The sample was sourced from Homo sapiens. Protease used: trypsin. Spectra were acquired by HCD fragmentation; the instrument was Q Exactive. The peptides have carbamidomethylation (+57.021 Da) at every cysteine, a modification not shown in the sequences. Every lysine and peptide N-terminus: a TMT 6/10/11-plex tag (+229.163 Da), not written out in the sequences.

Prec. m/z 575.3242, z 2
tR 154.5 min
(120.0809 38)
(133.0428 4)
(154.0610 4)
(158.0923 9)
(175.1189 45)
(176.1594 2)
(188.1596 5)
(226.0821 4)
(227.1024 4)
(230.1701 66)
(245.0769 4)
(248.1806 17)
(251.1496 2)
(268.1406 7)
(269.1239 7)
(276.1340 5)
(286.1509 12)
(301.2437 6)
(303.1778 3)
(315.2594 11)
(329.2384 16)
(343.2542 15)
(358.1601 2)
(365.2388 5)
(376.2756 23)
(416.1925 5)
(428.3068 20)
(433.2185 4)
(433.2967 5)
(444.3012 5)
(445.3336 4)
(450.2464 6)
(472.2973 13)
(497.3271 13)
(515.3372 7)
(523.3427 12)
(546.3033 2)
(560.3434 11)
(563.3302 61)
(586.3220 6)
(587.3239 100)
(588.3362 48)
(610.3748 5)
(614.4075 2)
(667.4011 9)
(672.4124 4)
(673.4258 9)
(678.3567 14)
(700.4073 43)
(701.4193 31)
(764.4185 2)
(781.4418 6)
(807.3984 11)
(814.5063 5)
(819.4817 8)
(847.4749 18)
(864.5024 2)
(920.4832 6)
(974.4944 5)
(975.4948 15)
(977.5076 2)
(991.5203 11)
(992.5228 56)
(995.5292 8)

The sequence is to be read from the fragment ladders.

The neutral mass is 1148.634 Da for the 2+ precursor at m/z 575.3242.

Beginning at water plus a proton (19.018), read the y ions from the C-terminus:
y1 175.1189: +156.1011 = R
y2 303.1778: +128.0589 = Q
y3 450.2464: +147.0686 = F
y4 563.3302: +113.0838 = L/I
y5 678.3567: +115.0265 = D
y6 807.3984: +129.0417 = E
Step from the final y ion to the whole peptide (MH+): 342.24 = L/I with the terminal +229.16

b ladder (N-terminus first), start = proton (1.007):
b1 343.2542: +342.2469 = L/I with the terminal +229.16
b2 472.2973: +129.0431 = E
b3 587.3239: +115.0266 = D
b4 700.4073: +113.0834 = L/I
b5 847.4749: +147.0676 = F
Going from the last b ion to the whole peptide (MH+ minus water): 284.16 = possibly Q + R

Sequence matched: LEDLFQR (theoretical mass 1148.639 Da). The mass differences alone cannot distinguish L from I.

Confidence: 99%
Interpreted peaks: y1 at 175.1189, y2 at 303.1778, y3 at 450.2464, y4 at 563.3302, y5 at 678.3567, y6 at 807.3984, b1 at 343.2542, b2 at 472.2973, b3 at 587.3239, b4 at 700.4073, b5 at 847.4749, y1-17 at 158.0923, y2-17 at 286.1509, y3-17 at 433.2185, y4-17 at 546.3033, a1 at 315.2594, a2 at 444.3012, a4 at 672.4124, a5 at 819.4817, internal ED at 245.0769, internal FQ at 276.1340, internal EDL at 358.1601, immonium F at 120.0809, whole tag at 230.1701
Probable co-eluting peptide: VVCLIQNGSFK (3+, m/z 575.00): y1 at 376.2756, b2 at 428.3068, y2 at 523.3427, b3 at 588.3362, y3 at 610.3748, y4 at 667.4011, b4 at 701.4193, y5 at 781.4418, b5 at 814.5063